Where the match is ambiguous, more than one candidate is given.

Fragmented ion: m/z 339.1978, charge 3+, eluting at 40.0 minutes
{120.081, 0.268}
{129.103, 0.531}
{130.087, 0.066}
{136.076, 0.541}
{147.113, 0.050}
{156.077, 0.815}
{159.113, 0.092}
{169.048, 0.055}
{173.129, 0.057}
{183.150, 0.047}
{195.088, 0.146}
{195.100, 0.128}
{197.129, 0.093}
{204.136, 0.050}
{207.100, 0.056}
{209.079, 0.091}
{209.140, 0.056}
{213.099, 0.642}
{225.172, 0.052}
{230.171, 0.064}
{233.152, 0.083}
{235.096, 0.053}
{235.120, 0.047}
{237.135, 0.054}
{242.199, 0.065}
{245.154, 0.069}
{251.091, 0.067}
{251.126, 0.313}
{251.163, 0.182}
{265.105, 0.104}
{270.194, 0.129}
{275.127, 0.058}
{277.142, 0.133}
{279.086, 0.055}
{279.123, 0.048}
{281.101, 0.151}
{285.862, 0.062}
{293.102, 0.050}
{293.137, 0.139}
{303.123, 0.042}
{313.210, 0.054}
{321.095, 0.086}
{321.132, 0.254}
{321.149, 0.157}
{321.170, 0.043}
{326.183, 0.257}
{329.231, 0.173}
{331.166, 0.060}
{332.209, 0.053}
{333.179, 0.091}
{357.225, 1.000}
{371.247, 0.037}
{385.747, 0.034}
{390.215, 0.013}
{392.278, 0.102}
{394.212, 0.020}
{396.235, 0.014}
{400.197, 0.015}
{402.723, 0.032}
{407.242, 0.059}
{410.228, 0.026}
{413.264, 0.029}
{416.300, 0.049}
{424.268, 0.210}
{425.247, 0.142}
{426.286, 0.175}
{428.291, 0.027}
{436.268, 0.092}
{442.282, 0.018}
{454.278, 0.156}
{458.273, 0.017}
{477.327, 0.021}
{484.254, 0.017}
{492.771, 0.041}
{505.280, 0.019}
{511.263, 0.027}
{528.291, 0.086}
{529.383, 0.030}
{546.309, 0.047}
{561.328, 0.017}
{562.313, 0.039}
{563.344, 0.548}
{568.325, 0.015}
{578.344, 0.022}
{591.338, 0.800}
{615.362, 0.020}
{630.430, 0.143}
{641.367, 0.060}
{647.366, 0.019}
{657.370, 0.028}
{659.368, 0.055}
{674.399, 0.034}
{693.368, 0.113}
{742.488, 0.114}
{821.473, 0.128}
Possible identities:
#1 RLSPHVLGH: 99%
PTMs: none
Chemical formula: C45H74N16O11
Calculated mass: 1014.5723 Da
Bond coverage: 7 of 8
Protein match: Inositol 1,4,5-trisphosphate receptor-interacting protein-like 2 (ITPRIPL2, Q3MIP1)
Order not fixed by the main ion series: R1-L2
Ions assigned: 156.077 is y1; 195.088 is y2-H2O; 213.099 is y2; 242.199 is a2; 270.194 is b2; 326.183 is y3; 329.231 is a3; 357.225 is b3; 407.242 is y4-H2O; 425.247 is y4; 426.286 is a4; 436.268 is b4-H2O; 454.278 is b4; 562.313 is y5; 563.344 is a5; 591.338 is b5; 659.368 is y6

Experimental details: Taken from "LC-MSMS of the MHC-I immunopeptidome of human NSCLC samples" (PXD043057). Species of origin: Homo sapiens. Sample details: material: lung tumor tissue; clinical group: non-small cell lung carcinoma; extract: MHC class I immunoprecipitation (W6/32), eluted peptides. Which protease was used? None; the peptides were measured undigested. The instrument used was orbitrap.